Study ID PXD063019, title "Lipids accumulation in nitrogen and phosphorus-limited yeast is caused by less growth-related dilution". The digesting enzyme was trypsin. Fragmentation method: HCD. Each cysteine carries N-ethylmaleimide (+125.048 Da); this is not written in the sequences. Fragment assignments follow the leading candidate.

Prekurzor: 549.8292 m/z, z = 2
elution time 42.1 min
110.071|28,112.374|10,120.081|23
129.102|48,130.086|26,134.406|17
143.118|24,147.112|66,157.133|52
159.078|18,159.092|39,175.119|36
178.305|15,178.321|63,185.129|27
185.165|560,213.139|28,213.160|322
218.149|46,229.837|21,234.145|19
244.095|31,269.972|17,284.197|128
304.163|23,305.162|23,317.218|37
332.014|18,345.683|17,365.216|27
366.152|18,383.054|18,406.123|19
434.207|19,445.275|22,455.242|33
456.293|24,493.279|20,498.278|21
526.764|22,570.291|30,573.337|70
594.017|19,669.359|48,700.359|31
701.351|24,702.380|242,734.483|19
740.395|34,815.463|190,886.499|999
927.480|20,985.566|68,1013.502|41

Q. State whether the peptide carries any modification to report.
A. No, none to report.

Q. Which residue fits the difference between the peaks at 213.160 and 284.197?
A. Here the gap is 71.037, a match for alanine (A) with its residue mass of 71.037.

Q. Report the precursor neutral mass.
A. Applying (m/z − 1.00728) × 2 yields 1097.644 Da.

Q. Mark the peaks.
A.
- y8, 886.50
- a2, 185.17
- b2, 213.16
- y6, 702.38
- y7, 815.46
- b3, 284.20
- y5, 573.34
- y9, 985.57
- y1, 147.11
- internal-AL-28, 157.13
- y1-18, 129.10
- y2, 218.15
- y3, 317.22
- internal-AL, 185.13
- y1-17, 130.09
- y4, 445.28
- y9^2+, 493.28

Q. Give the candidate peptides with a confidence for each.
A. LVALEQQVAK
How sure: very high
Other contenders: -

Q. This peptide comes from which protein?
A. FGENESH: predicted gene_16.127 protein (FGENESH: predicted gene_16.127, A0A0K3CRV6, Rhodotorula toruloides), residues 1340 to 1349 (shared; other genes: 2).

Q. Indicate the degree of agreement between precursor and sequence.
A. Compared with the calculated m/z (549.8295), the error amounts to -0.6 ppm.